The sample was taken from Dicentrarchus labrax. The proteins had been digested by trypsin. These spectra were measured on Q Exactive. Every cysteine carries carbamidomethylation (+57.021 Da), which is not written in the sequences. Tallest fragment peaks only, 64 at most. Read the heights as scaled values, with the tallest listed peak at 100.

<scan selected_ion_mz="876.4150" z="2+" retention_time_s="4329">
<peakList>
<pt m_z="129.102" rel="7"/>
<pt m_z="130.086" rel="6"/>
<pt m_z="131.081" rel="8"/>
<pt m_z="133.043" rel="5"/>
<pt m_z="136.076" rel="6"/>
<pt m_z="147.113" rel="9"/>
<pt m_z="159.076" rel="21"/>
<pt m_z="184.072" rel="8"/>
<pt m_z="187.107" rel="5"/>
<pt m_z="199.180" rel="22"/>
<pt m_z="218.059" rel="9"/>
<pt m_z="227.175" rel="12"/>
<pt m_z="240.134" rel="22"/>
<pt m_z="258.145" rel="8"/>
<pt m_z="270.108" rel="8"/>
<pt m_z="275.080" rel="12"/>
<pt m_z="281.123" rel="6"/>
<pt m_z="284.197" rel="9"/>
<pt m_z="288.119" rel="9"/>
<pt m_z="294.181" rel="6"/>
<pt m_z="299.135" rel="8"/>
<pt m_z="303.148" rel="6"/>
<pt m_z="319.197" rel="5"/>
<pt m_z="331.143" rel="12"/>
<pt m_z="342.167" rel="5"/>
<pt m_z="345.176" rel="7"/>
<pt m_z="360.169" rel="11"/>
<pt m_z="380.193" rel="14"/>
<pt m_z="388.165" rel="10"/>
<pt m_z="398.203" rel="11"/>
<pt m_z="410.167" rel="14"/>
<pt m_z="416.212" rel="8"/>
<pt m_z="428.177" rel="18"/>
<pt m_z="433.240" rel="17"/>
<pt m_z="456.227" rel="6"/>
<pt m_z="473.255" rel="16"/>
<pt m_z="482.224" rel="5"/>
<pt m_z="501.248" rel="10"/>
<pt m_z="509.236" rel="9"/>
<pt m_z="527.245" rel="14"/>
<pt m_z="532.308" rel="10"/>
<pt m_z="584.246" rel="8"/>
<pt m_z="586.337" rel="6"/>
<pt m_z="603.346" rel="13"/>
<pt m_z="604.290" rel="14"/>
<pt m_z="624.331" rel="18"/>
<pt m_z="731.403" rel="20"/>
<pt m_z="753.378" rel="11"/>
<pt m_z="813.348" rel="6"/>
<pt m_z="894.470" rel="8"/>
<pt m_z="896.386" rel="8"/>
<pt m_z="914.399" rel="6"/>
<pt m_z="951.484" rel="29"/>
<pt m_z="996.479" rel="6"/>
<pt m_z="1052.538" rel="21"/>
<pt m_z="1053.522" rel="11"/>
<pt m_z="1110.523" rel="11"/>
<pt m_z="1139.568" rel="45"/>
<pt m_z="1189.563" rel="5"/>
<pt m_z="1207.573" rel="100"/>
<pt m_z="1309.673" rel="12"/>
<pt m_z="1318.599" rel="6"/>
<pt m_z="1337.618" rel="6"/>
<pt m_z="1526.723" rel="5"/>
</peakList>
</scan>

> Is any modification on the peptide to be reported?
No modification to report.

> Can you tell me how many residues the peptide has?
Residues: 18.

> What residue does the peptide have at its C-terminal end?
Lysine, K.

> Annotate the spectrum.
[(147.113, "y1"), (294.181, "y2"), (624.331, "y6"), (753.378, "y7"), (996.479, "y9"), (1110.523, "y11"), (1207.573, "y12"), (604.290, "y12 2+"), (159.076, "b2"), (258.145, "b3"), (345.176, "b4"), (416.212, "b5"), (129.102, "y1-H2O"), (130.086, "y1-NH3"), (1189.563, "y12-H2O"), (1318.599, "y13-H2O"), (240.134, "b3-H2O"), (398.203, "b5-H2O"), (131.081, "a2"), (270.108, "int SAE-H2O"), (288.119, "int SAE"), (584.246, "int PGGGWE")]

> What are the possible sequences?
GTVSAEPGGGWEGTATFK, almost certain

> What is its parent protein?
WW domain binding protein 2 (wbp2, A0A8C4GH18), residues 94 to 111.

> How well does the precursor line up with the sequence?
Theory gives m/z 876.4154; the error is then -0.4 ppm.

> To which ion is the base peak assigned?
That peak, m/z 1207.573, is y12: the last 12 residues (PGGGWEGTATFK), charge 1+.

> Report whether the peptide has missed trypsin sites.
Count: 0.